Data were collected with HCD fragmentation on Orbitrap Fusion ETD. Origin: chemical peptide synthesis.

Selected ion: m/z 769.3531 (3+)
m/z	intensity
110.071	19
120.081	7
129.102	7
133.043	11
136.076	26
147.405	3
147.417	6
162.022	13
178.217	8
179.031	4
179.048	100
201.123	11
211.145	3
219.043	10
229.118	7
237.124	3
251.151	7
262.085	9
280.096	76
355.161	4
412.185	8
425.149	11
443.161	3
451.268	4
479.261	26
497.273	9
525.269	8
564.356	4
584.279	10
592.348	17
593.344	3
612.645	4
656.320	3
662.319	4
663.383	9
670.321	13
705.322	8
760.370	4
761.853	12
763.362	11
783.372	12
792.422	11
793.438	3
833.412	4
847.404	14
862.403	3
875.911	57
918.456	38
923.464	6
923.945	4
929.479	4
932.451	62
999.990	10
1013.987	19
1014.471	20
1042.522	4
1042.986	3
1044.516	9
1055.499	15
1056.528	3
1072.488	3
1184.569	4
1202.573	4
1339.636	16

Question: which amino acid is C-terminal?
The residue is cysteine (C).

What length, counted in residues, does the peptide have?
20 residues.

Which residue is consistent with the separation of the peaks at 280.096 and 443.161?
The interval measures 163.065 and matches tyrosine (Y), residue mass 163.063.

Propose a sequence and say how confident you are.
1. DILHLAEHDGTHPEQGLYTC(+57.02), probability 0.99

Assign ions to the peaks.
179.048 (y1), 280.096 (y2), 443.161 (y3), 229.118 (b2), 479.261 (b4), 592.348 (b5), 663.383 (b6), 792.422 (b7), 929.479 (b8), 1044.516 (b9), 1202.573 (b11), 1339.636 (b12), 670.321 (b12 2+), 783.372 (b14 2+), 847.404 (b15 2+), 875.911 (b16 2+), 932.451 (b17 2+), 1013.987 (b18 2+), 262.085 (y2-H2O), 425.149 (y3-H2O), 1184.569 (b11-H2O), 923.945 (b17-NH3 2+), 1055.499 (b19-H2O 2+), 201.123 (a2), 451.268 (a4), 564.356 (a5), 763.362 (precursor-H2O 3+), 251.151 (LH internal), 355.161 (PEQ internal), 412.185 (PEQG internal), 525.269 (PEQGL internal), 110.071 (immonium H), 133.043 (immonium C(cam)), 136.076 (immonium Y), 593.344 (b5 M+1), 793.438 (b7 M+1), 1014.471 (b18 2+ M+1)

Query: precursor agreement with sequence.
By calculation the m/z is 769.3551, which means an error of -2.5 ppm.

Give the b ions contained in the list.
b2, b4, b5, b6, b7, b8, b9, b11, b12, b14, b15, b16, b17 and b18.

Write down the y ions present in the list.
y1, y2 and y3.

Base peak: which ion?
The ion observed at m/z 179.048 is y1. It represents the last residue (C), charge 1+.